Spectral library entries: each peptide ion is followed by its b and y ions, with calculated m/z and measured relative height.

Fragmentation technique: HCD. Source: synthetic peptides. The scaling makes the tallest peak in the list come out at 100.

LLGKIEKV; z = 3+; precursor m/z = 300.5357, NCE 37
118.09 32 <y1>, 246.18 100 <y2>, 375.22 24 <y3>,
412.29 22 <b4>, 488.31 15 <y4>, 616.40 5 <y5>,
673.42 9 <y6>

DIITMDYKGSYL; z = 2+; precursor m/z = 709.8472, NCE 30
132.10 20 <y1>, 229.12 100 <b2>, 295.17 8 <y2>,
342.20 23 <b3>, 443.25 15 <b4>, 567.31 22 <y5>,
730.38 28 <y6>, 845.40 28 <y7>, 976.44 30 <y8>,
1077.49 53 <y9>, 1190.58 12 <y10>

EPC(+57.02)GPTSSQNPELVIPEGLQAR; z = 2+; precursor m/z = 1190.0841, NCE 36
175.12 6 <y1>, 227.10 3 <b2>, 246.16 3 <y2>,
544.32 27 <y5>, 770.42 100 <y7>, 883.50 23 <y8>,
982.57 14 <y9>, 1095.65 15 <y10>, 1224.69 4 <y11>,
1321.75 42 <y12>, 1435.79 14 <y13>, 1563.85 4 <y14>

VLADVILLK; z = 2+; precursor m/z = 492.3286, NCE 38
147.11 71 <y1>, 213.16 61 <b2>, 260.20 42 <y2>,
373.28 40 <y3>, 399.22 100 <b4>, 486.36 15 <y4>,
700.46 13 <y6>, 771.50 38 <y7>, 884.58 14 <y8>

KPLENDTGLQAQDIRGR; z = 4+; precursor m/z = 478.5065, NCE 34
175.12 6 <y1>, 226.15 7 <b2>, 232.14 5 <y2>,
251.17 40 <y4^2>, 291.67 1 <b5^2>, 308.68 5 <y5^2>,
339.24 8 <b3>, 349.18 2 <b6^2>, 352.87 1 <y9^3>,
372.71 7 <y6^2>, 399.70 4 <b7^2>, 408.23 57 <y7^2>,
428.21 2 <b8^2>, 468.28 7 <b4>, 472.26 88 <y8^2>,
501.33 10 <y4>, 528.80 26 <y9^2>, 557.31 100 <y10^2>,
582.32 7 <b5>, 607.83 13 <y11^2>, 616.35 3 <y5>,
648.33 1 <b12^2>, 665.35 3 <y12^2>, 697.35 20 <b6>,
744.41 2 <y6>, 798.40 8 <b7>, 815.45 2 <y7>,
855.42 21 <b8>, 968.50 3 <b9>

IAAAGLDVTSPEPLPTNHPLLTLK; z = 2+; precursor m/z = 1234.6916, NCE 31
147.11 4 <y1>, 185.13 10 <b2>, 256.17 22 <b3>,
327.20 10 <b4>, 361.24 15 <y3>, 384.22 35 <b5>,
474.33 7 <y4>, 497.31 15 <b6>, 612.34 45 <b7>,
672.41 7 <y12^2>, 684.47 53 <y6>, 711.40 27 <b8>,
785.45 12 <y14^2>, 812.45 9 <b9>, 821.52 11 <y7>,
899.48 9 <b10>, 929.03 4 <y17^2>, 935.57 5 <y8>,
1071.59 10 <y20^2>, 1107.11 5 <y21^2>, 1125.58 6 <b12>,
1133.67 52 <y10>, 1343.80 52 <y12>, 1472.85 10 <y13>,
1569.90 100 <y14>, 1656.93 38 <y15>, 1757.98 34 <y16>,
1857.05 8 <y17>, 1972.07 6 <y18>